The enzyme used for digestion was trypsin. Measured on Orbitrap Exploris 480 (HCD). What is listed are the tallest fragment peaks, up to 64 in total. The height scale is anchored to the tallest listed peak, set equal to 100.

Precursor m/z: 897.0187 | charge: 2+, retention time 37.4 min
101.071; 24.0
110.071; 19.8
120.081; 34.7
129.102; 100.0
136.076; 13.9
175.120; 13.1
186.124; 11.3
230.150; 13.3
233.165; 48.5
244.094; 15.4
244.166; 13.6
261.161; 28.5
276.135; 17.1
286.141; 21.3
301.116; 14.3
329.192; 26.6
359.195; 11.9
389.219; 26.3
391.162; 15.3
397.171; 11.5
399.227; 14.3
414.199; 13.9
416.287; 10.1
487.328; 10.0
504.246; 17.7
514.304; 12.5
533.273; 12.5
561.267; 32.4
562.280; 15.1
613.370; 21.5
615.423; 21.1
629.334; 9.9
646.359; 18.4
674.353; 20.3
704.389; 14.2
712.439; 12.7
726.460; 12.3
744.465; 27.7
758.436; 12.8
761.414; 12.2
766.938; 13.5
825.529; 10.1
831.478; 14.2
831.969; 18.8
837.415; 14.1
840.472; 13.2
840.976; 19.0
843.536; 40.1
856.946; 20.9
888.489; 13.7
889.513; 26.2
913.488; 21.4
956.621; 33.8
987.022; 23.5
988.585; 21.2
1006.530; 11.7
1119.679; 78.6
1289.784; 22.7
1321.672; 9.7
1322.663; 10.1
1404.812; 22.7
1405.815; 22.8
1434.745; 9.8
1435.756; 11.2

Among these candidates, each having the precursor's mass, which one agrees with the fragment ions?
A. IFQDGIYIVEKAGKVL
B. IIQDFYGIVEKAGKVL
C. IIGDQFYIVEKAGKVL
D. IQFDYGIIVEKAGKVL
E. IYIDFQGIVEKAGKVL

Candidate A. Matched b and y ions: 17 for A, 10 for B, 13 for C, 14 for D and 10 for E.

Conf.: 99%
Explained peaks: y4 (416.287) | y5 (487.328) | y6 (615.423) | y7 (744.465) | y8 (843.536) | y9 (956.621) | y10 (1119.679) | y12 (1289.784) | y13 (1404.812) | y14^2 (766.938) | y15^2 (840.472) | b2 (261.161) | b3 (389.219) | b4 (504.246) | b5 (561.267) | b6 (674.353) | b7 (837.415) | y8-H2O (825.529) | a2 (233.165) | a5 (533.273) | a6 (646.359) | GK internal (186.124) | QD internal (244.094) | FQ internal (276.135) | DGI internal (286.141) | QDG internal (301.116) | FQD internal (391.162) | QDGI internal (414.199) | imm Q (101.071) | imm F (120.081) | imm Y (136.076) | y15^2+i (840.976) | y13+i (1405.815)